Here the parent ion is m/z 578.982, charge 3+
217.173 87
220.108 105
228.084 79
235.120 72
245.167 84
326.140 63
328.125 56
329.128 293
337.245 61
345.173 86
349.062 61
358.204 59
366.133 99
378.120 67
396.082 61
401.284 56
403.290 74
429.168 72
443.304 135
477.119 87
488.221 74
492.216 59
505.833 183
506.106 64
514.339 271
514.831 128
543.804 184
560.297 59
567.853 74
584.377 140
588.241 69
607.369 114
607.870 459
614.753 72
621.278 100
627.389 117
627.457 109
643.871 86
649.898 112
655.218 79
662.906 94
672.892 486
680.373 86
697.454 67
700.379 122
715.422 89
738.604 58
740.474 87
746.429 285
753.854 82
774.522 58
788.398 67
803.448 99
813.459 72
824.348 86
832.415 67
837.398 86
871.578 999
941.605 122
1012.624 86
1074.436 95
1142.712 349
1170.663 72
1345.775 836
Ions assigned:
401.284 → y3+
627.457 → y5+
774.522 → y6+
871.578 → y7+
514.339 → y8++
1142.712 → y9+
607.369 → y10++
672.892 → y11++
746.429 → y12++
803.448 → y13++
505.833 → y8-NH3++
584.377 → internal PFLLL
Likeliest peptide: ENFMADRPFLLLIR
Assignment confidence: very high
Alternative assignments: n/a
Theoretical neutral mass: 1733.9287 Da
Explained intensity: 36%
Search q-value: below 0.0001
Protein match: Antithrombin-III (LOC113040139, A0A6P6J8N2)
Location: 417-430
Measured neutral mass: 1733.924 Da

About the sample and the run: The sample was digested using trypsin. MS/MS acquired on timsTOF Pro.